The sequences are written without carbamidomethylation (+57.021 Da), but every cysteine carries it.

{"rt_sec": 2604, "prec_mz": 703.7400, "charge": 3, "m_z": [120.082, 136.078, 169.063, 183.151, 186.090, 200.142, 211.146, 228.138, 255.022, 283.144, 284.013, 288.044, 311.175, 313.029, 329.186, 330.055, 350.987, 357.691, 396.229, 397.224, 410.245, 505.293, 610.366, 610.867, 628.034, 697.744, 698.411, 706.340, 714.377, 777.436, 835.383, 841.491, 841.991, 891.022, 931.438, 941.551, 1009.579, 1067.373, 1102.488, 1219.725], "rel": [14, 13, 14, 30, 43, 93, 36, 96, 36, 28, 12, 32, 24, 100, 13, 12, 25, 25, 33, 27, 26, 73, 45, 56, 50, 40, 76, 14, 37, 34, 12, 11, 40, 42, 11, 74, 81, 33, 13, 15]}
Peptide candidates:
1) NLTVKETNRLLLPHAFSR [0.90]
Modifications: none
Monoisotopic mass: 2108.1855 Da
Precursor mass error: +6.0 ppm
From protein: Proline-rich protein PRCC (PRCC, Q92733)
Species: Homo sapiens
Neutral mass: 2108.198 Da
Residues whose order the peaks leave open: N1-L2, E6-L12, P13-R18
Annotated peaks: 228.14 -> b2+; 200.14 -> a2+; 941.55 -> y16++; 628.03 -> y16+++; 891.02 -> y15++; 841.99 -> b15-H2O++; 697.74 -> precursor-H2O+++; 714.38 -> y6+; 211.15 -> internal-LP; 777.44 -> y13++; 183.15 -> internal-LP-CO; 410.25 -> b4-H2O+; 357.69 -> y6++; 311.18 -> b3-H2O+; 120.08 -> F immonium; 329.19 -> b3+; 841.49 -> y14++

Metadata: Taxon: Homo sapiens. Protein cleavage by trypsin. Ion dissociation was performed by HCD.